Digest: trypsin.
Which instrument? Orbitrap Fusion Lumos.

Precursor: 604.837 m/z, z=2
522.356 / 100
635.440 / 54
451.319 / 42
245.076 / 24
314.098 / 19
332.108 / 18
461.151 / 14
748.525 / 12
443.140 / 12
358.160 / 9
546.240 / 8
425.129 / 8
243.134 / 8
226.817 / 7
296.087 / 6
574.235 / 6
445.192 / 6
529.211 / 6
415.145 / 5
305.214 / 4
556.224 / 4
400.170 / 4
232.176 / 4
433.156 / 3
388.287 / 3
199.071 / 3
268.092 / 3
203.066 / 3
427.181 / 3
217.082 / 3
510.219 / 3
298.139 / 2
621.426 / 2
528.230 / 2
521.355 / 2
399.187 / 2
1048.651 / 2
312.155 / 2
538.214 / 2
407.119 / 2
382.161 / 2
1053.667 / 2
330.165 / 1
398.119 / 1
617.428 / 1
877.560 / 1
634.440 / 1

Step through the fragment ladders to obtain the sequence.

The precursor at m/z 604.837, charge 2+, has a neutral mass of 1207.659 Da.

With water plus a proton (19.018) as the starting point, the y ladder from the C-terminus reads:
y1 451.319: +432.301 = K(+304.21)
y2 522.356: +71.037 = A
y3 635.440: +113.084 = L/I
y4 748.525: +113.085 = L/I
y5 877.560: +129.035 = E
Subtracting the last y ion from MH+: 331.11 = residues left unassigned

Starting from a proton (1.007), the b series reads from the N-terminus:
b2 217.082: +216.075 = possibly D + T, or E + S (order not shown)
b3 332.108: +115.026 = D
b4 461.151: +129.043 = E
b5 574.235: +113.084 = L/I
From the last b ion to the whole peptide (MH+, less water): 616.42 = residues left unassigned

Reading, N- to C-terminus: <216.075>DELLAK(tmtpro) (unresolved stretches are given as masses). I and L are not distinguished.

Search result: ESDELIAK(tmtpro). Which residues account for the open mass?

ES accounts for the 216.075 gap (calc. 216.075).
Peptide mass: 1207.662 Da (calculated).

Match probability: 0.99
Peak identities:
522.356,y2
635.440,y3
451.319,y1
245.076,int(DE)
314.098,b3-H2O
332.108,b3
461.151,b4
748.525,y4
443.140,b4-H2O
358.160,int(DEL)
546.240,a5
243.134,int(EL)
574.235,b5
445.192,int(SDEL)
305.214,tag ion
556.224,b5-H2O
433.156,a4
199.071,b2-H2O
203.066,int(SD)
217.082,b2
617.428,y3-H2O
877.560,y5